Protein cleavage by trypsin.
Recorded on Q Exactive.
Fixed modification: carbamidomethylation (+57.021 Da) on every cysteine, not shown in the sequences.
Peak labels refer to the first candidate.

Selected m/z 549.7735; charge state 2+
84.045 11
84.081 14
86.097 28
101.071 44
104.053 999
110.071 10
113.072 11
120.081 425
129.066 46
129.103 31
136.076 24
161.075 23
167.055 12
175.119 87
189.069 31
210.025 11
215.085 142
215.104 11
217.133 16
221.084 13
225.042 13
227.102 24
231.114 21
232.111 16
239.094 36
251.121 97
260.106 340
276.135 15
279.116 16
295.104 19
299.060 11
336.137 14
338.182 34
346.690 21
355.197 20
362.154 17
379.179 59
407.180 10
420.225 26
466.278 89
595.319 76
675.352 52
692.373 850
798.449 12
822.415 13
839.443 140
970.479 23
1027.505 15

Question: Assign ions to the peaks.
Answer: {"175.119": "y1 +R", "338.182": "y2 +Y", "466.278": "y3 +K", "595.319": "y4 +E", "692.373": "y5 +P", "346.690": "y5++", "839.443": "y6 +F", "420.225": "y6++", "970.479": "y7 +M", "1027.505": "y8 +G", "129.066": "b2 +AG", "260.106": "b3 +M", "675.352": "y5-NH3", "822.415": "y6-NH3", "101.071": "a2", "232.111": "a3", "161.075": "int. GM-CO", "189.069": "int. GM", "227.102": "int. PE", "251.121": "int. MF-CO", "279.116": "int. MF", "336.137": "int. GMF", "355.197": "int. PEK", "84.045": "imm(E-H2O)", "84.081": "imm(K-NH3)", "104.053": "imm(M)", "120.081": "imm(F)", "136.076": "imm(Y)"}

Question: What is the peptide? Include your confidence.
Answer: AGMFPEKYR - very strong